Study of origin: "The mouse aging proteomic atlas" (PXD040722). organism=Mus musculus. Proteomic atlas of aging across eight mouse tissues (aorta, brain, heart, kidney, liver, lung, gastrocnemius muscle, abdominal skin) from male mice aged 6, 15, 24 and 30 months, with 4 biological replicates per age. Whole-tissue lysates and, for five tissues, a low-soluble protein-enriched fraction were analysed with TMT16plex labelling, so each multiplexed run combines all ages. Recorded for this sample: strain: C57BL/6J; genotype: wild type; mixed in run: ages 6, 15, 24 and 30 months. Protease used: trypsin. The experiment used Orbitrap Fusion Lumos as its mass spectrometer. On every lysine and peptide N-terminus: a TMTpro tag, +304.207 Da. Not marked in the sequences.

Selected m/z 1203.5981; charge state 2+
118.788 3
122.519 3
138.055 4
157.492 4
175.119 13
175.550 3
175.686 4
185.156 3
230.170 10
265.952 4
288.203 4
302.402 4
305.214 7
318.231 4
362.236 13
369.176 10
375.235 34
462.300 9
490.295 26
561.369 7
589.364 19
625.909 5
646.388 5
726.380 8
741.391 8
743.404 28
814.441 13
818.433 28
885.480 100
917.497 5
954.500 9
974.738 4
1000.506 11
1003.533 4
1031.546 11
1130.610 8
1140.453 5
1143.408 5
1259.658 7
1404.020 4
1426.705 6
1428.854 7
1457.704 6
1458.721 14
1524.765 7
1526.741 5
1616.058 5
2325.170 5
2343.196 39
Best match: GQVGGDVNVEM[Oxidation]DAAPGVDLSR
Probability correct: 99%
Modifications: oxidation on M11 | Molecular formula: C93[13C]7H165N27[15N]2O37S | Calculated monoisotopic mass: 2405.1817 Da | Precursor mass error: -0.0 ppm | Intensity explained: 67%
Fragment annotation:
- y1, 175.119
- intact tag, 305.214
- b1, 362.236
- internal-PGVD, 369.176
- y3, 375.235
- a2, 462.300
- b2, 490.295
- a3, 561.369
- b3, 589.364
- b4, 646.388
- y7-NH3, 726.380
- y7, 743.404
- y8, 814.441
- b6, 818.433
- y9, 885.480
- b7, 917.497
- y10, 1000.506
- b8, 1031.546
- b9, 1130.610
- b10, 1259.658
- y15-CH4SO, 1524.765